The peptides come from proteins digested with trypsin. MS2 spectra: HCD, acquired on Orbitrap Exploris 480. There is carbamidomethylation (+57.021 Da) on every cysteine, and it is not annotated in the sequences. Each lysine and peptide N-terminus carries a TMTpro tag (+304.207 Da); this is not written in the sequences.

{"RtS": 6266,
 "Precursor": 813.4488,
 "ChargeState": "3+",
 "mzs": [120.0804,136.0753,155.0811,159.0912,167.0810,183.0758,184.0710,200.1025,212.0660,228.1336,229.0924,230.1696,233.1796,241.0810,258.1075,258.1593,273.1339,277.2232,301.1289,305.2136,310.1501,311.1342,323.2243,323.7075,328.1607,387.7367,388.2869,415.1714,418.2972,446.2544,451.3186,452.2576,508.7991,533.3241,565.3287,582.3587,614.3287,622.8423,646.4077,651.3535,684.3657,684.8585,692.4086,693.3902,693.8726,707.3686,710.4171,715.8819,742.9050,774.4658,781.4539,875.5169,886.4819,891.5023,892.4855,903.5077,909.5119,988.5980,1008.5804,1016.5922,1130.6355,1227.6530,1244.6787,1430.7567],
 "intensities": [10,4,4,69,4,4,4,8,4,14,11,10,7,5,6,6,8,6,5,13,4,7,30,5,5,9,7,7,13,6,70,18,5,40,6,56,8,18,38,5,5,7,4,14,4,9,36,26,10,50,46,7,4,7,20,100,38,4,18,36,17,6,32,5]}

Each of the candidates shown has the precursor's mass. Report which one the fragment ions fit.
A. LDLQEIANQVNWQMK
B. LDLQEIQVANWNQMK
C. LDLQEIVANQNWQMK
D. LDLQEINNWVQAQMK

Chosen: D (LDLQEINNWVQAQMK).

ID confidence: near certain
Assigned peaks: 159.0912: imm(W), 200.1025: internal QA, 228.1336: internal IN, 229.0924: internal NN, 258.1075: internal QE, 273.1339: internal NW-CO, 301.1289: internal NW, 305.2136: whole tag, 328.1607: internal QAQ, 415.1714: internal NNW, 418.2972: b1, 451.3186: y1, 533.3241: b2, 565.3287: y2-NH3, 582.3587: y2, 646.4077: b3, 692.4086: y3-H2O, 693.3902: y3-NH3, 710.4171: y3, 774.4658: b4, 781.4539: y4, 875.5169: a5, 886.4819: b5-NH3, 892.4855: y5-NH3, 903.5077: b5, 909.5119: y5, 988.5980: a6, 1008.5804: y6, 1016.5922: b6, 1130.6355: b7, 1227.6530: b8-NH3, 1244.6787: b8, 1430.7567: b9